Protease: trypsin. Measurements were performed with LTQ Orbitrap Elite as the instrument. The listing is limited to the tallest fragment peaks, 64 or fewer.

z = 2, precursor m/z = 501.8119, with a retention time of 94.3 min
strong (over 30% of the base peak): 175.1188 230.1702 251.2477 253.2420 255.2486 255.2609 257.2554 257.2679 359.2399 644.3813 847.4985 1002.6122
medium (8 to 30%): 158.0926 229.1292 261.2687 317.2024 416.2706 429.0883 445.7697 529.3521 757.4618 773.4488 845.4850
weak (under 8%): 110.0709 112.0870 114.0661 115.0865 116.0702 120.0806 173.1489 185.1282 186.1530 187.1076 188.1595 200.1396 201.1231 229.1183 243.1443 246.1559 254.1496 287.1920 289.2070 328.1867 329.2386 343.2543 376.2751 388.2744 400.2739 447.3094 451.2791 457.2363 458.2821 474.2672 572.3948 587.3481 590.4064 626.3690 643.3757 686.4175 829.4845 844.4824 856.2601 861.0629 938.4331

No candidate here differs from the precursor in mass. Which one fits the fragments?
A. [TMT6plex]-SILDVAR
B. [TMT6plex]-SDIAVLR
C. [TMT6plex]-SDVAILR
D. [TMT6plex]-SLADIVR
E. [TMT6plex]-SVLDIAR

E ([TMT6plex]-SVLDIAR). Matching b and y ions: 5 for A, 3 for B, 3 for C, 3 for D and 11 for E.

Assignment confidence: firm
Assigned peaks: 112.09 is imm(R-NH3), 158.09 is y1-NH3, 175.12 is y1, 229.13 is y2-NH3, 230.17 is tag ion, 246.16 is y2, 289.21 is a1, 317.20 is b1, 328.19 is int VLD, 359.24 is y3, 388.27 is a2, 416.27 is b2, 457.24 is y4-NH3, 474.27 is y4, 529.35 is b3, 587.35 is y5, 626.37 is b4-H2O, 644.38 is b4, 686.42 is y6, 757.46 is b5, 1002.61 is prec